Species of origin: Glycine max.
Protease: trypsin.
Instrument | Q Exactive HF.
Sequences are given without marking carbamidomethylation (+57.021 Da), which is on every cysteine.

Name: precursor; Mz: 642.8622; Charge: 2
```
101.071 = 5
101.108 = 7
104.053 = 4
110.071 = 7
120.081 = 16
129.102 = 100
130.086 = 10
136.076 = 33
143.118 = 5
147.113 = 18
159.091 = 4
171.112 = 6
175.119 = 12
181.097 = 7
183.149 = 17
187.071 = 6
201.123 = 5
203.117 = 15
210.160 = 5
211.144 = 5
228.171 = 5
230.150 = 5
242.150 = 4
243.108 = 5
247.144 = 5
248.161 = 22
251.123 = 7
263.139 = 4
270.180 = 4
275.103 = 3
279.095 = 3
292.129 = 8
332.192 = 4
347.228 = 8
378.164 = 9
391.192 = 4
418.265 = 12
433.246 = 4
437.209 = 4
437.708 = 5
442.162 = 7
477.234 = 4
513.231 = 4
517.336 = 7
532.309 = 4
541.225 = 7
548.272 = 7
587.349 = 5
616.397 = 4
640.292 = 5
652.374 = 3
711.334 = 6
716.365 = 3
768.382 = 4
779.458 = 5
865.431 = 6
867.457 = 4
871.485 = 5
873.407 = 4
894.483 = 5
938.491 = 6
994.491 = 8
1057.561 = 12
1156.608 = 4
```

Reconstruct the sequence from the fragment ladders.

The precursor, m/z 642.8622 with charge state 2+, has neutral mass 1283.710 Da.

y ladder, read from the C-terminal end, beginning with water plus a proton (19.018):
y1 147.113: +128.095 = K
y2 248.161: +101.048 = T
y3 347.228: +99.067 = V
y4 418.265: +71.037 = A
y5 517.336: +99.071 = V
y6 616.397: +99.061 = V
y7 779.458: +163.061 = Y
y8 894.483: +115.025 = D
y9 1057.561: +163.078 = Y
Taking the last y ion from MH+ leaves 227.16 = perhaps A + R, or K + V (order unknown)

Reading from the N-terminal end, the b series starts at a proton (1.007):
b2 228.171: +227.164 = perhaps K + V (order unknown)
b(n) 768.382: +540.211 = a gap, left open
b(n) 867.457: +99.075 = V
b(n) 938.491: +71.034 = A
Mass difference, last b ion to MH+ minus H2O: 328.22 = a gap, left open

Putting the steps together: [227.164 Da]YDYVVAVTK. This is not a full sequence.

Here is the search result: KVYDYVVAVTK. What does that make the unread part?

KV accounts for the 227.164 gap (calc. 227.163).
Calculated mass 1283.713 Da; observed 1283.710 Da.

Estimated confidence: firm
Peaks accounted for: 147.113 y1, 248.161 y2, 347.228 y3, 418.265 y4, 517.336 y5, 616.397 y6, 779.458 y7, 894.483 y8, 1057.561 y9, 1156.608 y10, 228.171 b2, 768.382 b6, 867.457 b7, 938.491 b8, 129.102 y1-H2O, 130.086 y1-NH3, 230.150 y2-H2O, 210.160 b2-H2O, 211.144 b2-NH3, 101.108 a1, 270.180 internal-VVA, 378.164 internal-VYD, 433.246 internal-YVVA, 442.162 internal-YDY, 477.234 internal-DYVV, 541.225 internal-VYDY, 136.076 imm. Y